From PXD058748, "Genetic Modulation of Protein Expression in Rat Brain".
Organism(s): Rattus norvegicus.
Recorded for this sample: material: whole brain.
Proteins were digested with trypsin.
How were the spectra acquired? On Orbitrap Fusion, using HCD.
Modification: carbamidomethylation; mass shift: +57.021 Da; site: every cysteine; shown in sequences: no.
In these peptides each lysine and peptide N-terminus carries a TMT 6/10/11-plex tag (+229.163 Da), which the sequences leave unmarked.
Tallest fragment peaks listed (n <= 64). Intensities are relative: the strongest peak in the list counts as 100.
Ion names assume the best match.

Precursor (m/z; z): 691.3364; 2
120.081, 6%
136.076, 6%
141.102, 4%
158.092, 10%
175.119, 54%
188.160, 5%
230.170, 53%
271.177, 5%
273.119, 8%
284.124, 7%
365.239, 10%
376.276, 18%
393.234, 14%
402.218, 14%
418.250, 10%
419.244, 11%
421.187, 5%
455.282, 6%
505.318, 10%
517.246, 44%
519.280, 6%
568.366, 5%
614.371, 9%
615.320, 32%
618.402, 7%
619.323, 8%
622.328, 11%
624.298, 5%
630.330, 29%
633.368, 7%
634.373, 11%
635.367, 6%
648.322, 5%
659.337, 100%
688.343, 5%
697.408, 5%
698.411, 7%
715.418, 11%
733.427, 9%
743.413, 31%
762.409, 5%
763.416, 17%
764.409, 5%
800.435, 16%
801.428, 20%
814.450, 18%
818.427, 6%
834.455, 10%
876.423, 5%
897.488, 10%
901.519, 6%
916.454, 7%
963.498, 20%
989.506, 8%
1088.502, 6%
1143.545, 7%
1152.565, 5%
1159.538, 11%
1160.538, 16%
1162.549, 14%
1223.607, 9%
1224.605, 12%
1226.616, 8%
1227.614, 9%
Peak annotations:
175.119	y1
421.187	y3
402.218	b2
517.246	b3
630.330	b4
743.413	b5
814.450	b6
158.092	y1-NH3
273.119	y2-NH3
688.343	y6-CH4SO
801.428	y7-CH4SO
916.454	y8-CH4SO
897.488	b7-CH4SO
715.418	a5
659.337	precursor-CH4SO++
230.170	cleaved tag
Peptide call: GDDLLAM[Oxidation]MDR
Estimated probability: 90%
Not ruled out: GDDLLAMM[Oxidation]DR [10%]
Mods: oxidation on M7; Theoretical neutral mass: 1380.6580 Da; Mass error: +0.2 ppm; Explained intensity: 49%; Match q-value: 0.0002; Neutral mass: 1380.658 Da
Probable second peptide in the scan: TSPVEGLSGNPADLEK/3 at m/z 691.38, with y1 376.276, b2 418.250, y2 505.318, b4 614.371, y3 618.402, y4 733.427, b6 800.435, y6 901.519